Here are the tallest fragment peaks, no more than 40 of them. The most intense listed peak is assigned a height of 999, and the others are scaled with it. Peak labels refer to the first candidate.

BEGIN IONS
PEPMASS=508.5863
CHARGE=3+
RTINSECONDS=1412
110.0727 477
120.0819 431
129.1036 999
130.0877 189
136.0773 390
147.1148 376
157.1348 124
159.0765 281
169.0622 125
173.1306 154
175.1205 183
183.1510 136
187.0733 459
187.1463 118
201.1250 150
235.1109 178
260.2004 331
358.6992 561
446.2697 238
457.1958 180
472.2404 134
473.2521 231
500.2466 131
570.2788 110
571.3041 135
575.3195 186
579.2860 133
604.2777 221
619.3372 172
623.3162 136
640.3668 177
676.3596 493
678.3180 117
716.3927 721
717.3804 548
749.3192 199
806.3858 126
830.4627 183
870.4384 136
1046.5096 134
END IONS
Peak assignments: 147.11 y1 | 260.20 y2 | 446.27 y4 | 676.36 y6 | 187.07 b2 | 749.32 b7 | 129.10 y1-H2O | 130.09 y1-NH3 | 169.06 b2-H2O | 159.08 a2 | 120.08 immonium F
Peptide call: DADKDGFVTEGELK [0.90]
Modifications: none; Calculated mass: 1522.7151 Da; Bond coverage: 6 of 13; Observed mass: 1522.737 Da; Termini: one end was not made by the enzyme; Order not shown by the fragments: D1-A2, D3-F7, T9-E10, G11-E12

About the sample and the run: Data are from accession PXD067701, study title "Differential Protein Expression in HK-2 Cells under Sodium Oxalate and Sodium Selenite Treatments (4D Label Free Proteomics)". Biological source: Homo sapiens. Sample details: strain: HK-2; material: cells. Enzyme: trypsin. The spectra come from Q Exactive, and fragmentation was by HCD.